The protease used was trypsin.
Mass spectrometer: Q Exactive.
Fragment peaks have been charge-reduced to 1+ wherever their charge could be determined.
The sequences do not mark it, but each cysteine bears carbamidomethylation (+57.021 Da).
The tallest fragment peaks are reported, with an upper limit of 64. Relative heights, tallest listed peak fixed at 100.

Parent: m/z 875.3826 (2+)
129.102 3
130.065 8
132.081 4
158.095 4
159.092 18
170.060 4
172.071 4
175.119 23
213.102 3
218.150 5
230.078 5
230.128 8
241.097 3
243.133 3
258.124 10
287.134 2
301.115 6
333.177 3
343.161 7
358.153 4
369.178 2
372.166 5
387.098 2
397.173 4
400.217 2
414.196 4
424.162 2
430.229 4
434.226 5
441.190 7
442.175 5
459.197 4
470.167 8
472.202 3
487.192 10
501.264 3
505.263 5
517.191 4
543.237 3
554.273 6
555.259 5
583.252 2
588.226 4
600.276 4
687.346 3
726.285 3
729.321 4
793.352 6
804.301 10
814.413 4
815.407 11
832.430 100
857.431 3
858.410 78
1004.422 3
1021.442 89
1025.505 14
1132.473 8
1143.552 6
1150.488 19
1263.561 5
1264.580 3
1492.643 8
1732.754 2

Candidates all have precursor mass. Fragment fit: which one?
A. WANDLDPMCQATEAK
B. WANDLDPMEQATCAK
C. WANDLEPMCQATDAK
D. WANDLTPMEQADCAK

WANDLEPMCQATDAK, candidate C.

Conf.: 0.99
Assignments: y1-H2O (129.102), immonium W (159.092), y2 (218.150), a2 (230.128), b2 (258.124), internal-AND (301.115), y3 (333.177), internal-NDL (343.161), b3 (372.166), internal-ANDL (414.196), y4 (434.226), a4 (459.197), b4-NH3 (470.167), internal-NDLE (472.202), b4 (487.192), y5 (505.263), internal-PMCQ (517.191), b5-NH3 (583.252), internal-PMCQA (588.226), b5 (600.276), b6 (729.321), y7 (793.352), y9-NH3 (1004.422), y9 (1021.442), y10-H2O (1132.473), y10 (1150.488), y11 (1263.561), y13 (1492.643)